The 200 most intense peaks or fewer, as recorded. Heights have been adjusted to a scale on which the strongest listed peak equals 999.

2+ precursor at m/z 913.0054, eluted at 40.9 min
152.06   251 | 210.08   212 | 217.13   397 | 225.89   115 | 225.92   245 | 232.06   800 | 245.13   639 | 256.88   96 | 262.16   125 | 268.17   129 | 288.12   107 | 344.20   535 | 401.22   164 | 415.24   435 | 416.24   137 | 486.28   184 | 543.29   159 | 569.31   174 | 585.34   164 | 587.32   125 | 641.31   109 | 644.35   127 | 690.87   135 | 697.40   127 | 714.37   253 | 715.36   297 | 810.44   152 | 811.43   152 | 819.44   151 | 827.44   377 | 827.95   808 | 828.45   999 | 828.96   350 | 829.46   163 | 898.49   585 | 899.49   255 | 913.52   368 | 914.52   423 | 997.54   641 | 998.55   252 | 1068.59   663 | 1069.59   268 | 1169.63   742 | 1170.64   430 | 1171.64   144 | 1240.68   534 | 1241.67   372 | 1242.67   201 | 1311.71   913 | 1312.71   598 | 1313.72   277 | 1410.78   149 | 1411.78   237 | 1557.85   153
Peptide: GIPFVAATAVALSQTHNK, very high
Chemical formula: C82H133N23O24
Monoisotopic mass: 1823.9894 Da
Mass error: +3.8 ppm
Matched intensity: 68%
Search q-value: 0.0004
Observed mass: 1823.996 Da
Residues the ladder does not order: G1-I2, L12-K18
Peak annotations: 217.13 [int. PF-CO] | 245.13 [int. PF] | 268.17 [b(3)] | 344.20 [int. PFV] | 415.24 [b(4)] | 585.34 [b(6)] | 587.32 [int. PFVAAT] | 819.44 [y(16)-NH3²⁺] | 827.44 [y(7)] | 827.95 [y(16)²⁺] | 828.45 [y(16)²⁺ M+1] | 898.49 [y(8)] | 899.49 [y(8) M+1] | 997.54 [y(9)] | 998.55 [y(9) M+1] | 1068.59 [y(10)] | 1069.59 [y(10) M+1] | 1169.63 [y(11)] | 1170.64 [y(11) M+1] | 1171.64 [y(11) M+2] | 1240.68 [y(12)] | 1241.67 [y(12) M+1] | 1242.67 [y(12) M+2] | 1311.71 [y(13)] | 1312.71 [y(13) M+1] | 1410.78 [y(14)] | 1411.78 [y(14) M+1] | 1557.85 [y(15)]

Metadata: The study profiles lysine acetylation across the proteome of the Acinetobacter baumannii phage vB_AbaM_DLP3. It compares purified phage particles with phage-infected host cells sampled 15 minutes after infection, and tests several protein solubilisation methods (urea, RapiGest, deoxycholate) to improve coverage. Protein digestion was performed with trypsin. MS2 spectra: HCD, acquired on Q Exactive HF.